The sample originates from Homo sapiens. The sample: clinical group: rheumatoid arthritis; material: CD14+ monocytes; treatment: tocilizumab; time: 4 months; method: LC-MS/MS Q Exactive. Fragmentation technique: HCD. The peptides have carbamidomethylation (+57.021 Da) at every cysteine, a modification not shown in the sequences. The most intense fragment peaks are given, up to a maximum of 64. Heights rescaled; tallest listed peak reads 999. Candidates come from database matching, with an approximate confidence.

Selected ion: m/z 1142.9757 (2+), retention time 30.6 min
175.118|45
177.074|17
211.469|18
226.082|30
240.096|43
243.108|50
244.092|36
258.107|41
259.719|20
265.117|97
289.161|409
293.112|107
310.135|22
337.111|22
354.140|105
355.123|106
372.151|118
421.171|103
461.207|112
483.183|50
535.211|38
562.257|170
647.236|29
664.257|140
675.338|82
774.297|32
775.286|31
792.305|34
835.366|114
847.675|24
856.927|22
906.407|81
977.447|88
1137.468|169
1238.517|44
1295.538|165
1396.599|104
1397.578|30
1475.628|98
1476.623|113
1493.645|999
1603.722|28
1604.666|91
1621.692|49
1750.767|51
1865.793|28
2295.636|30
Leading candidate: YEQNEQPTGTCAACITGDNR
Match confidence: confident
Monoisotopic mass: 2283.9485 Da | Precursor error: -5.1 ppm | Share of listed intensity explained: 91% | Backbone bonds with an ion: 17 of 19 | Protein match: Adenosine kinase (ADK, P55263) | Location: 130-149 | Organism: Homo sapiens
Peak labels: y1+ = 175.118, internal NE-H2O = 226.082, internal EQ-H2O = 240.096, internal QN = 243.108, internal NE = 244.092, internal EQ = 258.107, a2+ = 265.117, y2+ = 289.161, b2+ = 293.112, internal EQN-H2O = 354.140, internal EQN = 372.151, b3+ = 421.171, y4+ = 461.207, b4+ = 535.211, y5+ = 562.257, b5-NH3+ = 647.236, b5+ = 664.257, y6+ = 675.338, b6-H2O+ = 774.297, b6-NH3+ = 775.286, b6+ = 792.305, y7+ = 835.366, y8+ = 906.407, y9+ = 977.447, y10+ = 1137.468, y11+ = 1238.517, y12+ = 1295.538, y13+ = 1396.599, y14-H2O+ = 1475.628, y14-NH3+ = 1476.623, y14+ = 1493.645, y15-NH3+ = 1604.666, y15+ = 1621.692, y16+ = 1750.767